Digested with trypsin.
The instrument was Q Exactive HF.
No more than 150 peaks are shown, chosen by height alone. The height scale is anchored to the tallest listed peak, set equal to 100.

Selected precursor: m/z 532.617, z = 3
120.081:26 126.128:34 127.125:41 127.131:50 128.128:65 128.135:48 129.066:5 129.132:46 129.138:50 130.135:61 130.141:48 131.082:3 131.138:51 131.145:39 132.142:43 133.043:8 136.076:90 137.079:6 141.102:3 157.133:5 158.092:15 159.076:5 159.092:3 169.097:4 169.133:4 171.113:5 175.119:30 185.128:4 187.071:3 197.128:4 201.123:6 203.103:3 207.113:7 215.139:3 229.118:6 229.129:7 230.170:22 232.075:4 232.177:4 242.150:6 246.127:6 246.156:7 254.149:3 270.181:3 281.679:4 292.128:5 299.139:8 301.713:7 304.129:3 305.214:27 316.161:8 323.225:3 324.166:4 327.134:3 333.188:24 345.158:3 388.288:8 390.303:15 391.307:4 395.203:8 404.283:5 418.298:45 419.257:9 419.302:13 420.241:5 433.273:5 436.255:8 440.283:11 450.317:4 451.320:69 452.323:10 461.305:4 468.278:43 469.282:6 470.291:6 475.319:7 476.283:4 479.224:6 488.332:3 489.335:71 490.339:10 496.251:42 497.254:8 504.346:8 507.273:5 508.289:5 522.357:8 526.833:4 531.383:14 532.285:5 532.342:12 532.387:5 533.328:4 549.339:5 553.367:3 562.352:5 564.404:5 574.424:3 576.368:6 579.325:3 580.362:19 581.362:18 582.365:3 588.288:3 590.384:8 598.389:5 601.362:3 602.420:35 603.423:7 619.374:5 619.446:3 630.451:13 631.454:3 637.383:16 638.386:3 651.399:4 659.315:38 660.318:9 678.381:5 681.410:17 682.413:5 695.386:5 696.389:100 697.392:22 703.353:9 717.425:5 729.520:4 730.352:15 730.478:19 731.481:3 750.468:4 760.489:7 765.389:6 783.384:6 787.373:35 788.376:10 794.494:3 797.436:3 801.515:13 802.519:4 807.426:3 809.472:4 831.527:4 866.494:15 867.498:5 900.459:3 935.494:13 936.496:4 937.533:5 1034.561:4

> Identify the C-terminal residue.
Arginine [R].

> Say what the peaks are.
696.389 (b3) | 136.076 (Imm-Y) | 128.128 (reporter ion) | 130.135 (reporter ion) | 131.138 (reporter ion) | 129.138 (reporter ion) | 127.131 (reporter ion) | 130.141 (reporter ion) | 128.135 (reporter ion) | 129.132 (reporter ion) | 132.142 (reporter ion) | 468.278 (b1) | 496.251 (y4) | 127.125 (reporter ion) | 131.145 (reporter ion) | 659.315 (y5) | 787.373 (y7) | 126.128 (reporter ion) | 175.119 (y1) | 305.214 (tag ion) | 333.188 (y3) | 697.392 (b3 isotope) | 866.494 (b5) | 158.092 (y1-NH3) | 730.352 (y6) | 440.283 (a1) | 788.376 (y7 isotope) | 660.318 (y5 isotope) | 316.161 (y3-NH3) | 299.139 (int(YY-CO)) | 497.254 (y4 isotope) | 246.156 (y2) | 229.129 (y2-NH3) | 242.150 (int(LGA)) | 201.123 (int(LD-CO)) | 479.224 (y4-NH3) | 137.079 (Imm-Y isotope) | 469.282 (b1 isotope) | 229.118 (int(LD)) | 678.381 (b3-H2O) | 292.128 (int(GAY)) | 937.533 (b6) | 867.498 (b5 isotope) | 159.076 (int(SA)) | 171.113 (int(LG)) | 129.066 (int(GA)) | 809.472 (b4) | 131.082 (int(SA-CO)) | 900.459 (y8) | 327.134 (int(YY)) | 553.367 (a2)

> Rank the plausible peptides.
{"(tmtpro)-YLDLGAYYSAR": "confident"}